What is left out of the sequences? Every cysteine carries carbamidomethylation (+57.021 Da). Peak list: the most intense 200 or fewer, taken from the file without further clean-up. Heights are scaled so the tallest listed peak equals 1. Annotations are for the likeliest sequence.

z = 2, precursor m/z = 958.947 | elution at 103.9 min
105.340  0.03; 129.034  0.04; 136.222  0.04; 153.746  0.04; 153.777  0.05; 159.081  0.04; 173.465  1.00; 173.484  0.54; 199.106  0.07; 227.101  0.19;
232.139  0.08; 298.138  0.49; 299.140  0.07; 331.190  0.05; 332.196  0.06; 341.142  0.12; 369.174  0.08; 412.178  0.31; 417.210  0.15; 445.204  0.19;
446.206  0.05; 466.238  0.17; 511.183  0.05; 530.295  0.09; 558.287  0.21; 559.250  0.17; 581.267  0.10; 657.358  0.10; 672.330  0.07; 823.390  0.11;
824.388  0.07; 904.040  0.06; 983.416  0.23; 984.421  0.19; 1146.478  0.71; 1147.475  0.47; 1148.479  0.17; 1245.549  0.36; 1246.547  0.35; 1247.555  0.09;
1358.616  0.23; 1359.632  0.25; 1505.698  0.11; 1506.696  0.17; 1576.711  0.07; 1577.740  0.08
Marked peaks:
ion	m/z
y2 +GR	232.139
y4 +SF	466.238
y5 +D	581.267
y7 +EI	823.390
y8 +C	983.416
y9 +Y	1146.478
y10 +V	1245.549
y11 +L	1358.616
y12 +F	1505.698
b3 +[Carbamyl]-APE	341.142
b4 +A	412.178
b5 +F	559.250
b6 +L	672.330
internal PEA	298.138
internal AFL	332.196
internal PEAF	445.204
internal PEAFL	558.287
internal PEAFLV	657.358
internal PEA+i	299.140
internal PEAF+i	446.206
y7+i	824.388
y8+i	984.421
y9+i	1147.475
y9+2i	1148.479
y10+i	1246.547
y10+2i	1247.555
y12+i	1506.696
Best match: [Carbamyl]-APEAFLVYCEIDSFGR
Estimated probability: 85%
Other contenders: other (confidence 15%)
PTMs: carbamylation on the N-terminus
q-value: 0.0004
From protein: Fibrinogen gamma chain-like protein (ROHU_029658, A0A498LEH5)
Position in protein: 185-200
Precursor neutral mass: 1915.879 Da
Order taken from the database: A1-E3, E10-I11, S13-F14, G15-R16

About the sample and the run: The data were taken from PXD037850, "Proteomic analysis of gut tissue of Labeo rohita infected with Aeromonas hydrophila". This sample is of Labeo rohita origin. Conditions of this sample: material: intestine tissue; treatment: vehicle (PBS injection); time: 48 hours post infection. Digest: trypsin. MS2 spectra: HCD, acquired on Orbitrap Fusion.